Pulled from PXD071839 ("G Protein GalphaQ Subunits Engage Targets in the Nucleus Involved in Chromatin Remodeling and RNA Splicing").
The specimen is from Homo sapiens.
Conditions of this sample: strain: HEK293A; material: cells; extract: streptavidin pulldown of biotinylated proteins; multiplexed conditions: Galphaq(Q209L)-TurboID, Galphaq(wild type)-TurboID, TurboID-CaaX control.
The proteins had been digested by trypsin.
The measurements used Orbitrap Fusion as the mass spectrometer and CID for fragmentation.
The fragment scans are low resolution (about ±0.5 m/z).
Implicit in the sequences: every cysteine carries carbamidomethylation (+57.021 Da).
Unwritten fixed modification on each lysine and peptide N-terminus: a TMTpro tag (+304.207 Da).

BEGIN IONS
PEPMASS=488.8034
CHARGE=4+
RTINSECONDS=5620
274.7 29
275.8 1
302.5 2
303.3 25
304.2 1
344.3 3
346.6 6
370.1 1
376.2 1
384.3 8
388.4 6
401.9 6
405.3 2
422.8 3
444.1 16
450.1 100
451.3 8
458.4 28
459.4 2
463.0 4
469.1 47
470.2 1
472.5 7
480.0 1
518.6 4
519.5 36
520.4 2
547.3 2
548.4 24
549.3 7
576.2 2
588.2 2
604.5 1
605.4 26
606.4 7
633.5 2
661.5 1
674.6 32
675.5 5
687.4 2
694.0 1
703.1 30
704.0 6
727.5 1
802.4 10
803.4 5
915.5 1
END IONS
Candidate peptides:
- APDVDIKGPK	about even
- GPEVDIKGPK	less likely
More than one sequence is compatible with the scan.
Peak labels, assuming the first: 274.7 is y2++ | 303.3 is y3++ | 401.9 is b5++ | 422.8 is y6+++ | 458.4 is b6++ | 519.5 is y4++ | 548.4 is y2 | 549.3 is y2 13C | 576.2 is y5++ | 605.4 is y3 | 606.4 is y3 13C | 674.6 is b7++ | 703.1 is b8++ | 802.4 is b5 | 803.4 is b5 13C | 915.5 is b6